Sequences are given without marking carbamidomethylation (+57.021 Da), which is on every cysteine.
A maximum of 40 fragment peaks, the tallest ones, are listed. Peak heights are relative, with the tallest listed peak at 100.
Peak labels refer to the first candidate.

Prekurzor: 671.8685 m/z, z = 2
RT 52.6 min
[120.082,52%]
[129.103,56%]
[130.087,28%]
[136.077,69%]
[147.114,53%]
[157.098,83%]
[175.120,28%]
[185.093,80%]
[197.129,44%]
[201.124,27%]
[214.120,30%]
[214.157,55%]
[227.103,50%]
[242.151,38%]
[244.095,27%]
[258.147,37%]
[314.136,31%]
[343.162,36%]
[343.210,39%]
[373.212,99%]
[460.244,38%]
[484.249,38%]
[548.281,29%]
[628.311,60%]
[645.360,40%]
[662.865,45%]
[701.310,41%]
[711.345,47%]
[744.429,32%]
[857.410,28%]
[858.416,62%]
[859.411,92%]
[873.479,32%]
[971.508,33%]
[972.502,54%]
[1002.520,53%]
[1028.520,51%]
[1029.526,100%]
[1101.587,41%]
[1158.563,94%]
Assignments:
147.114,y1+ +K
645.360,y5+
744.429,y6+ +V
873.479,y7+ +Q[Deamidated]
1002.520,y8+ +E
1101.587,y9+ +V
242.151,b2+ +QL
129.103,y1-H2O+
130.087,y1-NH3+
258.147,y2-NH3+
214.157,a2+
662.865,parent-H2O++
Top candidate: QLVEQ[Deamidated]VEQIQK (confidence 0.99)
Chemical formula: C58H99N15O21
Theoretical neutral mass: 1341.7140 Da
Matched intensity: 26%
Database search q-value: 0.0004
Protein match: Transmembrane emp24 domain-containing protein 9 (TMED9, Q9BVK6)
Organism: Homo sapiens
Order not shown by the fragments: Q1-L2, E7-Q10

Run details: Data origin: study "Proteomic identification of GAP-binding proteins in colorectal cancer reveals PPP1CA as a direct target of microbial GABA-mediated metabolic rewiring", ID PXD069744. Species: Homo sapiens. The sample: strain: RKO; material: cell lysate; health: colorectal cancer; treatment: glyceraldehyde 3-phosphate. Proteolytic enzyme: trypsin. The measurements used Orbitrap Fusion Lumos as the mass spectrometer and HCD for fragmentation.